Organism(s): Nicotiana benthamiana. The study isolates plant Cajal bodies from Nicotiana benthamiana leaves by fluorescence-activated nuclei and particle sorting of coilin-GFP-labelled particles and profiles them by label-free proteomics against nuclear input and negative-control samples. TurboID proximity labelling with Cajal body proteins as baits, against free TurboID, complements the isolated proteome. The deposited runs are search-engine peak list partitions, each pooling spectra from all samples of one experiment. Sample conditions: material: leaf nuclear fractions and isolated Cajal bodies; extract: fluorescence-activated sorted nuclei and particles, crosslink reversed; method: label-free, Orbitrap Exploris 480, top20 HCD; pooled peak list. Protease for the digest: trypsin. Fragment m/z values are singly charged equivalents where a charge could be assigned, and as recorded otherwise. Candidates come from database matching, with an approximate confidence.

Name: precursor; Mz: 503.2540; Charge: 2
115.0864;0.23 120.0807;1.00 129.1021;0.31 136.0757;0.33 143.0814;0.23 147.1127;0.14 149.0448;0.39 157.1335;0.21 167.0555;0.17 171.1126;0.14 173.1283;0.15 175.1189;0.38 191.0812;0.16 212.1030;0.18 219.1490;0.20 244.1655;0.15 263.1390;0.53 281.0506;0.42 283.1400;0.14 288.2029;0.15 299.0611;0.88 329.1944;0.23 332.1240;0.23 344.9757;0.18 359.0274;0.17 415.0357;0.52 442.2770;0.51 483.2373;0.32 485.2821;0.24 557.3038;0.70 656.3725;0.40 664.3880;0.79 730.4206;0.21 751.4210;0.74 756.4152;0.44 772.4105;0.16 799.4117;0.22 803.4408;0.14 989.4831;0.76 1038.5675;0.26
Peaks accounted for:
- 120.08: F immonium
- 175.12: y1
- 288.20: y2
- 332.12: b3-H2O
- 442.28: y4
- 557.30: y5
- 656.37: y6
- 803.44: y7
Sequence: DSFVDGPIR
Certainty: secure
Also possible: -
Formula: C44H68N12O15 | Error: +0.7 ppm | Share of listed intensity explained: 26% | Bonds covered: 6 of 8 | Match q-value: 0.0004 | Measured neutral mass: 1004.493 Da